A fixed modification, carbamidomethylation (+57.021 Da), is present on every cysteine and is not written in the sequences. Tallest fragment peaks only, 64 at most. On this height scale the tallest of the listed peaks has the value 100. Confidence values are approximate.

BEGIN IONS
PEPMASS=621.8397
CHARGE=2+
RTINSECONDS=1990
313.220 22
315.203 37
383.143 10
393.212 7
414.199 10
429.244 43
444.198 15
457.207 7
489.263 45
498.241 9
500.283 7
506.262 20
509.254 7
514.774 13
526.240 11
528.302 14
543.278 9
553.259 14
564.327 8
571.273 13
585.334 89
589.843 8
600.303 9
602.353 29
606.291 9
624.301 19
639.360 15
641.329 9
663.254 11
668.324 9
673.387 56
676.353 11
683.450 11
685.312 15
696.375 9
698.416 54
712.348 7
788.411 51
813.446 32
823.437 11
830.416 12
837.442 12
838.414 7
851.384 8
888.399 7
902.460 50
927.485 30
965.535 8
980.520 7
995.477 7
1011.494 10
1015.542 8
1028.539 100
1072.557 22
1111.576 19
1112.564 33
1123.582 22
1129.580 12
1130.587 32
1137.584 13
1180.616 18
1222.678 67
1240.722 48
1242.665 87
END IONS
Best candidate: IGGLNDAIAEAAK (confidence 99%)
Modifications: none
Molecular formula: C53H91N15O19
Monoisotopic mass: 1241.6616 Da
Mass error: +2.6 ppm
Intensity explained: 39%
Bond coverage: 8 of 12
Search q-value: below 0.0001
Residues whose order the peaks leave open: A9-K13
Marked peaks:
585.334  y6-NH3
1242.665  precursor
673.387  y7
788.411  y8
902.460  y9
489.263  y5
1112.564  y12-NH3
602.353  y6
1072.557  y11
1111.576  y12-H2O
624.301  b7-NH3
553.259  b6-NH3
1129.580  y12
414.199  LNDA internal
641.329  b7
1015.542  y10
Apparently also in the isolation window: VLTNDLGVNPAK (2+, m/z 620.85): y3 315.203, y4 429.244, b5 543.278, y7 698.416, y8 813.446, y9 927.485, y10 1028.539

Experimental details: The sample under study is from Flavobacterium johnsoniae. Digestion enzyme: trypsin. Measurements were performed with timsTOF Pro as the instrument.